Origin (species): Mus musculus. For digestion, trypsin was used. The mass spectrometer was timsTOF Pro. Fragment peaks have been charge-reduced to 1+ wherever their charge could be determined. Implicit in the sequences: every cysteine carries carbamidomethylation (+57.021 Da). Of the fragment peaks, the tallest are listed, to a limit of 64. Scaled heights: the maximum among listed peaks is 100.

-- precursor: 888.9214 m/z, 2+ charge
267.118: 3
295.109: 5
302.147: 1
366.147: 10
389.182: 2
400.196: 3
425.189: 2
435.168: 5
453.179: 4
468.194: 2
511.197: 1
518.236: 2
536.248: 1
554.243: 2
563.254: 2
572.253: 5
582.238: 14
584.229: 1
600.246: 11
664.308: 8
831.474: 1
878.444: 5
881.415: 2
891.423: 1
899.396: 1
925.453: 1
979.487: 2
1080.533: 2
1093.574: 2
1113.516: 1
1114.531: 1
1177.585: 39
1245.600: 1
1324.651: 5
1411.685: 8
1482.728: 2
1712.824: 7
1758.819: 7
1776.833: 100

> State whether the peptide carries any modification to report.
Yes. To be listed: oxidation on M1 and hydroxyisobutyrylation on K9.

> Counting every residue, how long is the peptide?
It has 14 residues.

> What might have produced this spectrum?
M[Oxidation]FASFPTTK[hydroxyisobutyryl]TYFPH
Probability: 0.90

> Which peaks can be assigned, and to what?
y3 +FPH (400.196), y4 +Y (563.254), y5 +T (664.308), y6 +K[hydroxyisobutyryl] (878.444), y7 +T (979.487), y8 +T (1080.533), y9 +P (1177.585), y10 +F (1324.651), y11 +S (1411.685), y12 +A (1482.728), b2 +M[Oxidation]F (295.109), b3 +A (366.147), b4 +S (453.179), b5 +F (600.246), b8 +PTT (899.396), b9 +K[hydroxyisobutyryl] (1113.516), b3-CH4SO (302.147), b4-CH4SO (389.182), b4-H2O (435.168), b5-CH4SO (536.248), b5-H2O (582.238), a2 (267.118), a5 (572.253), p (1776.833)

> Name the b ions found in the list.
b2, b3, b4, b5, b8 and b9.

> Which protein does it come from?
Hemoglobin subunit alpha (Hba, P01942), residues 33 to 46; number of other genes with the same peptide: 8.

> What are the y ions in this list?
y3, y4, y5, y6, y7, y8, y9, y10, y11 and y12.

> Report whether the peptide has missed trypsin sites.
Count: 0.